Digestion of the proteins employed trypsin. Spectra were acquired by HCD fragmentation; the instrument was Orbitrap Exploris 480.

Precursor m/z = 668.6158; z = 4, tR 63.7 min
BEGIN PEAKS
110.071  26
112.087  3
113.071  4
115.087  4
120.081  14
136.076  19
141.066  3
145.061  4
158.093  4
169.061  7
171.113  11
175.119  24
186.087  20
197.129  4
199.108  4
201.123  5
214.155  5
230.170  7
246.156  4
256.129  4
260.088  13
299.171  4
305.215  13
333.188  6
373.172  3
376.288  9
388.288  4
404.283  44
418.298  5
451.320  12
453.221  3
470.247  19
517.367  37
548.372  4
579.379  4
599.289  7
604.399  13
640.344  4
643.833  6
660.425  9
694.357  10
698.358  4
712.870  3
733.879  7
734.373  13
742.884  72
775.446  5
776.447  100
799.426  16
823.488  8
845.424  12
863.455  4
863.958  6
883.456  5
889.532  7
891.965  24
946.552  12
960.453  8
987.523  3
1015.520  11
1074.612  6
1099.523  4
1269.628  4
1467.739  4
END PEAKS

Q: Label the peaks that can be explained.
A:
y1 175.119
y2 246.156
y3 333.188
y4 470.247
y5 599.289
y6 698.358
y7 845.424
y8 960.453
y11²⁺ 643.833
y12²⁺ 694.357
y13²⁺ 742.884
y14²⁺ 799.426
y15²⁺ 863.455
y16²⁺ 891.965
b1 404.283
b2 517.367
b3 604.399
b5 776.447
b6 889.532
b7 946.552
b8 1074.612
y1-NH3 158.093
y4-NH3 453.221
y9-NH3 1099.523
y11-NH3 1269.628
y13-NH3 1467.739
y13-H2O²⁺ 733.879
y13-NH3²⁺ 734.373
y16-NH3²⁺ 883.456
a1 376.288
internal SG 145.061
internal LG 171.113
internal GQ 186.087
internal PT 199.108
internal LS 201.123
internal PTG 256.129
internal SGD 260.088
internal LGQ 299.171
internal LSGD 373.172
internal PTGIRD 640.344
Imm-H 110.071
Imm-R-NH3 112.087
Imm-F 120.081
whole tag 305.215
y15²⁺ 13C 863.958

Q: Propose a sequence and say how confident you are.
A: {"[TMTpro]-VLSGDLGQLPTGIRDFVEHSAR": "99%"}

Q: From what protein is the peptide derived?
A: Phosphoenolpyruvate carboxykinase [GTP], mitochondrial (PCK2, Q16822), residues 32 to 53.

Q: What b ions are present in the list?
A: b1, b2, b3, b5, b6, b7 and b8.

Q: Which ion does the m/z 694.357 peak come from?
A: It is y12²⁺ at m/z 694.357: the last 12 residues (TGIRDFVEHSAR), charge 2+.

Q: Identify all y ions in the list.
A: y1, y2, y3, y4, y5, y6, y7, y8, y11, y12, y13, y14, y15 and y16.